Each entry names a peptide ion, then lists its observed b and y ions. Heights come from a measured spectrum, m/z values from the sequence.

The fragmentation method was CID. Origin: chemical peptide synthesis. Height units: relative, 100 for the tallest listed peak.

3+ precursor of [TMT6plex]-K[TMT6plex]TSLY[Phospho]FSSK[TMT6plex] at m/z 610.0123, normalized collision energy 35
444.800 100.0 "b4++"; 388.258 97.0 "b3++"; 566.314 96.0 "b5++"; 550.340 77.0 "y3+"; 697.408 72.0 "y4+"
376.276 47.0 "y1+"; 639.849 44.0 "b6++"; 344.742 43.0 "b2++"; 463.308 43.0 "y2+"; 294.218 36.0 "b1++"
940.438 34.0 "y5+"; 1053.522 32.0 "y6+"; 1140.554 24.0 "y7+"; 587.428 21.0 "b1+"; 683.365 15.0 "b7++"
527.265 10.0 "y6++"; 688.476 7.0 "b2+"; 775.508 7.0 "b3+"; 726.881 6.0 "b8++"; 1241.602 5.0 "y8+"
621.304 4.0 "y8++"; 888.592 4.0 "b4+"; 1131.622 3.0 "b5+"; 188.642 2.0 "y1++"; 1278.690 1.0 "b6+"

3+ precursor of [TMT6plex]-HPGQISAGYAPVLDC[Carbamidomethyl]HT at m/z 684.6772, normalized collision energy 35
606.322 100.0 "b10++"; 841.387 89.0 "y7+"; 570.804 63.0 "b9++"; 489.272 49.0 "b8++"; 645.266 34.0 "y5+"
912.424 22.0 "y8+"; 421.197 19.0 "y7++"; 843.401 18.0 "y16++"; 367.229 16.0 "b1+"; 1132.509 16.0 "y10+"
381.727 13.0 "b5++"; 325.185 10.0 "b4++"; 649.362 10.0 "b4+"; 704.383 10.0 "b12++"; 460.761 9.0 "b7++"
654.849 9.0 "b11++"; 1211.637 9.0 "b10+"; 425.243 8.0 "b6++"; 818.438 7.0 "b14++"; 1075.488 7.0 "y9+"
456.716 6.0 "y8++"; 532.182 6.0 "y4+"; 417.155 5.0 "y3+"; 760.925 5.0 "b13++"; 977.537 5.0 "b8+"
538.247 4.0 "y9++"; 762.446 4.0 "b5+"; 920.515 4.0 "b7+"; 1203.546 4.0 "y11+"; 521.303 3.0 "b3+"
744.334 3.0 "y6+"; 1140.600 3.0 "b9+"; 1290.578 3.0 "y12+"; 566.758 2.0 "y10++"; 602.277 2.0 "y11++"
794.875 2.0 "y15++"; 849.478 2.0 "b6+"; 898.454 2.0 "b15++"; 702.335 1.0 "y13++"; 966.983 1.0 "b16++"

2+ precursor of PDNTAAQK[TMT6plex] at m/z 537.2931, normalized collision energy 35
504.334 100.0 "y2+"; 575.371 60.0 "y3+"; 376.276 35.0 "y1+"; 646.409 25.0 "y4+"; 499.215 21.0 "b5+"
428.178 12.0 "b4+"; 570.252 11.0 "b6+"; 327.130 9.0 "b3+"; 488.767 9.0 "y7++"; 747.456 9.0 "y5+"
698.310 7.0 "b7+"; 861.499 6.0 "y6+"; 213.087 5.0 "b2+"; 431.253 2.0 "y6++"; 374.232 1.0 "y5++"
976.526 1.0 "y7+"

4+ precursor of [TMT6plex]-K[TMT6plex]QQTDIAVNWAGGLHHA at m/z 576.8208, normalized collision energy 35
728.930 100.0 "b9++"; 671.908 47.0 "b8++"; 591.300 45.0 "y6+"; 622.374 45.0 "b7++"; 662.337 24.0 "y7+"
587.428 13.0 "b1+"; 530.314 11.0 "b5++"; 739.076 10.0 "b16+++"; 821.969 10.0 "b10++"; 623.328 9.0 "y12++"
481.733 7.0 "y9++"; 534.278 7.0 "y5+"; 693.390 7.0 "b15+++"; 487.913 6.0 "y14+++"; 531.267 6.0 "y10++"
566.786 6.0 "y11++"; 715.487 6.0 "b2+"; 848.416 6.0 "y8+"; 331.672 4.0 "y7++"; 364.173 4.0 "y3+"
680.841 4.0 "y13++"; 731.365 4.0 "y14++"; 857.488 4.0 "b11++"; 962.459 4.0 "y9+"; 296.154 3.0 "y6++"
415.888 3.0 "y12+++"; 424.712 3.0 "y8++"; 472.800 3.0 "b4++"; 477.257 3.0 "y4+"; 914.510 3.0 "b13++"
227.114 2.0 "y2+"; 294.218 2.0 "b1++"; 358.247 2.0 "b2++"; 422.276 2.0 "b3++"; 454.230 2.0 "y13+++"
795.395 2.0 "y15++"; 283.477 1.0 "y8+++"; 859.424 1.0 "y16++"

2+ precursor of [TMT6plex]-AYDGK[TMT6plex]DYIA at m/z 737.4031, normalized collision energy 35
554.806 100.0 "b6++"; 579.298 65.0 "b3+"; 895.509 59.0 "y6+"; 692.879 50.0 "b8++"; 636.319 38.0 "b4+"
1010.536 7.0 "y7+"; 464.271 6.0 "b2+"; 587.303 5.0 "y8++"; 497.292 3.0 "b5++"; 505.771 3.0 "y7++"
301.207 2.0 "b1+"; 1173.599 2.0 "y8+"; 481.229 1.0 "y4+"; 993.577 1.0 "b5+"

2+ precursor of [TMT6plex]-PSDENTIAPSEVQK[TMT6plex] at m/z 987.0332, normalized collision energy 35
916.530 100.0 "y6+"; 1057.536 70.0 "b8+"; 529.282 52.0 "b3+"; 873.415 35.0 "b6+"; 1444.785 33.0 "y11+"
603.403 19.0 "y3+"; 504.334 16.0 "y2+"; 376.276 15.0 "y1+"; 1100.651 15.0 "y8+"; 772.367 14.0 "b5+"
658.325 13.0 "b4+"; 1315.742 13.0 "y10+"; 1370.664 12.0 "b11+"; 1597.791 11.0 "b13+"; 1201.699 9.0 "y9+"
1469.732 9.0 "b12+"; 732.445 7.0 "y4+"; 819.477 7.0 "y5+"; 414.255 4.0 "b2+"; 987.567 3.0 "y7+"
1241.621 3.0 "b10+"; 1559.811 3.0 "y12+"; 1154.589 1.0 "b9+"; 1646.844 1.0 "y13+"

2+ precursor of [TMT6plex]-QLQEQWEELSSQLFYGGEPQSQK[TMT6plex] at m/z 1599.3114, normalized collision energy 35
816.478 100.0 "y5+"; 1222.627 72.0 "y9+"; 1059.563 70.0 "y8+"; 1369.695 62.0 "y10+"; 1413.721 59.0 "b9+"
1300.637 58.0 "b8+"; 1482.779 52.0 "y11+"; 1784.902 49.0 "y14+"; 1697.870 37.0 "y13+"; 1975.996 37.0 "b14+"
1171.594 35.0 "b7+"; 1828.928 35.0 "b13+"; 1500.753 33.0 "b10+"; 856.473 27.0 "b5+"; 1042.552 21.0 "b6+"
1715.844 21.0 "b12+"; 1002.542 20.0 "y7+"; 1897.986 20.0 "y15+"; 728.414 16.0 "b4+"; 591.366 15.0 "y3+"
1300.129 12.0 "y20++"; 504.334 6.0 "y2+"; 599.371 6.0 "b3+"; 945.520 6.0 "y6+"; 1235.608 6.0 "y19++"
1078.539 4.0 "y17++"; 1610.838 4.0 "y12+"; 471.313 3.0 "b2+"; 1420.701 3.0 "y22++"; 719.425 2.0 "y4+"
849.438 1.0 "y13++"; 1014.018 1.0 "y16++"